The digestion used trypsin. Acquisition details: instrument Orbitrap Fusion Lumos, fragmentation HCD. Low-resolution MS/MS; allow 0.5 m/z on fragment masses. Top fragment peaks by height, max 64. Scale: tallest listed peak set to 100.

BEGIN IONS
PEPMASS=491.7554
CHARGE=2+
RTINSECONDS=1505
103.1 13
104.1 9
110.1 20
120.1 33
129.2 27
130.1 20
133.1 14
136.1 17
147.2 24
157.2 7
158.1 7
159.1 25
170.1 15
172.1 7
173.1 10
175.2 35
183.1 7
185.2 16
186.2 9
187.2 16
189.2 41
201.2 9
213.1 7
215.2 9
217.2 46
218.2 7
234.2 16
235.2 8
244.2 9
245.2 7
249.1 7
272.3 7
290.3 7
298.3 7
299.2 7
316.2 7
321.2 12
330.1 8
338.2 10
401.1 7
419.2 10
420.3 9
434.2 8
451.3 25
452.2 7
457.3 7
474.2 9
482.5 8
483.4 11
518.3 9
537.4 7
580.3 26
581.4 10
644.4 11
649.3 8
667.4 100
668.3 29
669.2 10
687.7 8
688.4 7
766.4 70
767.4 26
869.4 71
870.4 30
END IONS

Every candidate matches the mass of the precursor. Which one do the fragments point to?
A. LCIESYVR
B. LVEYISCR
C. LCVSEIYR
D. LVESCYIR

Answer: C

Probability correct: 0.99
Peak labels:
667.4  y5
869.4  y7
766.4  y6
217.2  b2
189.2  a2
175.2  y1
870.4  y7 13C
668.3  y5 13C
767.4  y6 13C
580.3  y4
451.3  y3
136.1  imm(Y)
321.2  y2-17
338.2  y2
581.4  y4 13C
649.3  y5-18
434.2  y3-17
158.1  y1-17
298.3  b3-18
157.2  y1-18
316.2  b3
452.2  y3 13C